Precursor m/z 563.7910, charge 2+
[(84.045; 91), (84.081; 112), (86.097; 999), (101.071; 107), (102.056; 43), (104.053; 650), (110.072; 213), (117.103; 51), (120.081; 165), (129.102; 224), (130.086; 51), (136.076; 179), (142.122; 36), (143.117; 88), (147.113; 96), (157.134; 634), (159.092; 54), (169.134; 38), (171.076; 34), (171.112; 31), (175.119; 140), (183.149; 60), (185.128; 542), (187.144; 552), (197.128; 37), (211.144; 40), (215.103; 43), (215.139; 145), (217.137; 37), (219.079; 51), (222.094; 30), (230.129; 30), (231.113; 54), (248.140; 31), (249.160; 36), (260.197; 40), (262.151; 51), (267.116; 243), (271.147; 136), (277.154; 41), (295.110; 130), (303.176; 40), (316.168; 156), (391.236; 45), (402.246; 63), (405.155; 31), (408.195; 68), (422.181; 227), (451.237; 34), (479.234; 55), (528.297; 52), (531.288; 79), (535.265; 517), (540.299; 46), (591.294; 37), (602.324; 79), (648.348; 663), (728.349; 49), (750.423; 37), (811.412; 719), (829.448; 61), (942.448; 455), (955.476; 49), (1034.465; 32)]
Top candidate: ALMYLLC(+57.02)SR
Estimated probability: 99%
Next best: nothing close
PTMs: carbamidomethylation on C7; Monoisotopic mass: 1125.5675 Da; Bonds covered: 7 of 8; Taxon: Nematostella vectensis; Observed mass: 1125.567 Da
Peaks accounted for:
- 175.12: y1
- 262.15: y2
- 422.18: y3
- 535.27: y4
- 648.35: y5
- 811.41: y6
- 942.45: y7
- 185.13: b2
- 316.17: b3
- 479.23: b4
- 405.16: y3-NH3
- 157.13: a2
- 451.24: a4
- 249.16: int YL-CO
- 267.12: int MY-CO
- 277.15: int YL
- 295.11: int MY
- 408.20: int LMY
- 86.10: imm L/I
- 104.05: imm M
- 136.08: imm Y

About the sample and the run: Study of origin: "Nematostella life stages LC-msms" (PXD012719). The sample is from Nematostella vectensis. Proteins were subjected to digestion with trypsin. Data were collected on Q Exactive. The peak lists were processed by MaxQuant, which moves fragments of known charge to their 1+ m/z.